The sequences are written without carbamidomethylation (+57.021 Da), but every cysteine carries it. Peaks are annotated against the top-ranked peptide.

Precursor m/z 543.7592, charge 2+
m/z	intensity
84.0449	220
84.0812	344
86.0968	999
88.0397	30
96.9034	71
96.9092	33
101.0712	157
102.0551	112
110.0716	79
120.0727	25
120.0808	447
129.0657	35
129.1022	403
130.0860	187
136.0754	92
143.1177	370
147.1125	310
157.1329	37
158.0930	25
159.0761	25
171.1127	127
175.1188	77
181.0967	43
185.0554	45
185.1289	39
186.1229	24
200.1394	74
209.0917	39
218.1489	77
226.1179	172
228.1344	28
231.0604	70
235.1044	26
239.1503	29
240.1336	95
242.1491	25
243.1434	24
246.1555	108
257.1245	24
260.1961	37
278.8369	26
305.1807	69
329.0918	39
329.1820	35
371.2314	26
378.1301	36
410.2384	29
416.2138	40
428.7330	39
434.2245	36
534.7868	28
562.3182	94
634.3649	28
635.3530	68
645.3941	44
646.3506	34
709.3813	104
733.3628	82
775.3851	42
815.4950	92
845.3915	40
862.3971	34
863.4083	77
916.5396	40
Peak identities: 147.1125 is y1 | 305.1807 is y3 | 434.2245 is y4 | 562.3182 is y5 | 709.3813 is y6 | 428.7330 is y7++ | 231.0604 is b2 | 378.1301 is b3 | 129.1022 is y1-H2O | 130.0860 is y1-NH3 | 186.1229 is y2-H2O | 416.2138 is y4-H2O | 88.0397 is a1 | 84.0449 is imm(E-H2O) | 84.0812 is imm(K-NH3) | 102.0551 is imm(E) | 120.0808 is imm(F)
Peptide call: DDFFKETGK
Confidence: 99%
Error: +0.8 ppm | Share of listed intensity explained: 40% | Bond coverage: 6 of 8 | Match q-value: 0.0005 | Precursor neutral mass: 1085.504 Da | Stretches of unproven order: T7-G8

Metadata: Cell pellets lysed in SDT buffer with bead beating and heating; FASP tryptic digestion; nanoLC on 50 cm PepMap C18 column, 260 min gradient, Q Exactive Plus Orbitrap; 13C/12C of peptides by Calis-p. The sample: organism: cyanobacterial consortium (Candidatus Phormidium alkaliphilum with heterotrophic bacteria); material: cell pellet; treatment: 13C-bicarbonate (2% 13C); setting: stirred photobioreactor, 16:8 h light:dark. The proteins had been digested by trypsin. How were the ions fragmented? By HCD.